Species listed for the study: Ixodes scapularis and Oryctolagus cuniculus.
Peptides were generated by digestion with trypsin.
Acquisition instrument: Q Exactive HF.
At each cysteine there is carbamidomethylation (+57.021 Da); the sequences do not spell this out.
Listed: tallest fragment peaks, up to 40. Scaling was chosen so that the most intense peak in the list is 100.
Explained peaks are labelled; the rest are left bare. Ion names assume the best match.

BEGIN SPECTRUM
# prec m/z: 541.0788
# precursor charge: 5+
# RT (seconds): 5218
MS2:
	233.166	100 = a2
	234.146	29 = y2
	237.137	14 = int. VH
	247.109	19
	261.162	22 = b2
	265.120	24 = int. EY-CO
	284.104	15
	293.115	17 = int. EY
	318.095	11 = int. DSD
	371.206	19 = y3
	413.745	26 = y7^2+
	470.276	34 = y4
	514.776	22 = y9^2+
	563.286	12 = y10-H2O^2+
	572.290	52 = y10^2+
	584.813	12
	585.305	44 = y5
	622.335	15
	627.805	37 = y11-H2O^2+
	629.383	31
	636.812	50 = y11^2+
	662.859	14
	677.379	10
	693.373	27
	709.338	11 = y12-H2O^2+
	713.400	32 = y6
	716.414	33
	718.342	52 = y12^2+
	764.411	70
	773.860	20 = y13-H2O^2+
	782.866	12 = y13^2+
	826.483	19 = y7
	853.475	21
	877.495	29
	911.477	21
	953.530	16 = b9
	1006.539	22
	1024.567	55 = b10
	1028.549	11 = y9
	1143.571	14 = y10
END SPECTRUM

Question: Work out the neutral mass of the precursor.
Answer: 2700.358 Da, calculated as (m/z − 1.00728) × 5.

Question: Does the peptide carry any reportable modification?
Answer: None to report.

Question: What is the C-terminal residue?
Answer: Lysine, symbol K.

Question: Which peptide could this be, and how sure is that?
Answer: FISGLNHLAALEYEDSDIKDVHSK
Probability: 0.99

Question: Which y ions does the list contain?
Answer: y2, y3, y4, y5, y6, y7, y9, y10, y11, y12 and y13.

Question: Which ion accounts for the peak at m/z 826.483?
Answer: It is y7 at m/z 826.483: the last 7 residues (IKDVHSK), charge 1+.

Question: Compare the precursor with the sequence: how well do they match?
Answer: The deviation from the calculated m/z of 541.0752 is +6.7 ppm.